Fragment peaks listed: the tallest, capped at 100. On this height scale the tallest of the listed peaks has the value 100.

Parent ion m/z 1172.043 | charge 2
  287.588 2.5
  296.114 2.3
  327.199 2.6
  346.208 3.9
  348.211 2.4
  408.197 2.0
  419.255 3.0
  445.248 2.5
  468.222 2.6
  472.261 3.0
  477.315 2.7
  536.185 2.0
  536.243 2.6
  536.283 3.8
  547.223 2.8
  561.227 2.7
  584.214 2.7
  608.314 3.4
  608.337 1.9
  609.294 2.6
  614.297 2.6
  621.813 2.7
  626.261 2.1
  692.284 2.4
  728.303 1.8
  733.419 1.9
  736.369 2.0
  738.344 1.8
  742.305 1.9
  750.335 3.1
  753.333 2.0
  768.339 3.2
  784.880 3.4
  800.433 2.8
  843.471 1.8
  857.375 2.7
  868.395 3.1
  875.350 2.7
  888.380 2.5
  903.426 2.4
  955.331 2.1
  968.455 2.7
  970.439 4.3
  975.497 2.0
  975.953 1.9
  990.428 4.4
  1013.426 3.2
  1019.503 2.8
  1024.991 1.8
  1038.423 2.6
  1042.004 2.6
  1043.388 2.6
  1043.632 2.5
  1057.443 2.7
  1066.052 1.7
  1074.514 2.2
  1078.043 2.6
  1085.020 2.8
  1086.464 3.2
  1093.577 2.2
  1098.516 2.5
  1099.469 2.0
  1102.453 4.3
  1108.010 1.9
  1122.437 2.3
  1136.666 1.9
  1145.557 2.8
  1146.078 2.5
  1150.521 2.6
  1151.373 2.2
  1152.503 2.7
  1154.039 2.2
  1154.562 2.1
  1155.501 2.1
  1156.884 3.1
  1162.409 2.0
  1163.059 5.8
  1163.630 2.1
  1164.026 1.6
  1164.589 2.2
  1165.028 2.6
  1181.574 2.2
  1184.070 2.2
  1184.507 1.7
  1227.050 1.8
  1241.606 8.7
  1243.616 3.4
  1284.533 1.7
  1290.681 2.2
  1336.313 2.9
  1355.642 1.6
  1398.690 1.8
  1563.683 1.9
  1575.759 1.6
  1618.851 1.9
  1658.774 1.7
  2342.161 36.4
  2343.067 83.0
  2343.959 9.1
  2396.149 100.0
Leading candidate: MYVTLC(+57.02)GYNPPWEDLSAAQK (strong, 90%)
Mods: carbamidomethylation on C6 | Molecular formula: C105H155N25O32S2 | Intensity explained: 26% | Bond coverage: 6 of 19 | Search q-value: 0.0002 | Precursor neutral mass: 2342.071 Da | Order not fixed by the main ion series: M1-Y2, V3-L5, G7-Y8, P10-A17, A18-K20
Peak identities:
346.21 → y3
608.31 → b5
750.34 → b6-H2O
768.34 → b6
868.40 → y15²⁺
1024.99 → y18²⁺
1102.45 → b9
1163.06 → p-H2O²⁺
1241.61 → y11
1355.64 → y12
1575.76 → y14
2343.07 → p

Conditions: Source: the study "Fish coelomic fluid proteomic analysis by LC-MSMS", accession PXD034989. Cleavage enzyme: trypsin. The instrument was timsTOF Pro.